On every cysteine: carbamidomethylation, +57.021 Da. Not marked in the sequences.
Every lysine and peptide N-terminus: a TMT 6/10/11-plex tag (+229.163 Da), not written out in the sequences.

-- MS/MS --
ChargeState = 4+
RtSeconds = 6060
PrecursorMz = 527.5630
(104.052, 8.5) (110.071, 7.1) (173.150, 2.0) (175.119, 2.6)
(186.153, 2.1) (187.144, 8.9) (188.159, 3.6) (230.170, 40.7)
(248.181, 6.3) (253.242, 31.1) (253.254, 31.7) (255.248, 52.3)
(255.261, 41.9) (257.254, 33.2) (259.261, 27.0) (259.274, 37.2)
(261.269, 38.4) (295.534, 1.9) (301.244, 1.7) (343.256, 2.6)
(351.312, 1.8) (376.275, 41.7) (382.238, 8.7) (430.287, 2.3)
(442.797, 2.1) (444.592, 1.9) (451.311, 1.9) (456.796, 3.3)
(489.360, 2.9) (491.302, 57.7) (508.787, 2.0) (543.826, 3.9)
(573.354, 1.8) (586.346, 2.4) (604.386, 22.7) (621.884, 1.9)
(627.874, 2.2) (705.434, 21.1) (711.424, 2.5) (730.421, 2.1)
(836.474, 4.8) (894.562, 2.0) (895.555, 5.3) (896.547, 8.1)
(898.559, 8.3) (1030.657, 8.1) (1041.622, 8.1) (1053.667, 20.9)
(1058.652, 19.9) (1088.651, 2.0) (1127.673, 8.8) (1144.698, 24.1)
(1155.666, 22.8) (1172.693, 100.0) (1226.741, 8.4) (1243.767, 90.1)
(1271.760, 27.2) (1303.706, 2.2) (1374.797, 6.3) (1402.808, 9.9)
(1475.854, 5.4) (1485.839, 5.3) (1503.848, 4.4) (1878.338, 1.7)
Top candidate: RKWENVMTIDK (0.80) or RKWENVMTLDK (0.20)
I/L variants: identical fragment masses.
Precursor neutral mass: 2106.223 Da
Annotated peaks for the first candidate:
1172.693: b5
1243.767: a6
491.302: y2
376.275: y1
230.170: cleaved tag
1271.760: b6
1144.698: a5
1155.666: b5-NH3
604.386: y3
705.434: y4
1058.652: b4
1402.808: b7
104.052: immonium M
1030.657: a4
1041.622: b4-NH3
1475.854: a8
1485.839: b8-H2O
836.474: y5
1503.848: b8
456.796: b3-NH3(2+)
627.874: b6-NH3(2+)

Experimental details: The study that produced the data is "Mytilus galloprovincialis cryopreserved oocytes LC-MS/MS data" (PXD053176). Sample origin: Mytilus galloprovincialis. Experimental condition: material: oocytes; multiplexed conditions: seawater control, DMSO 1.5 M, ethylene glycol 1.5 M, each cryoprotectant with flash freezing or monitored slow freezing; fraction: 7. Enzymatic digestion was performed using trypsin. Measured on LTQ Orbitrap Elite.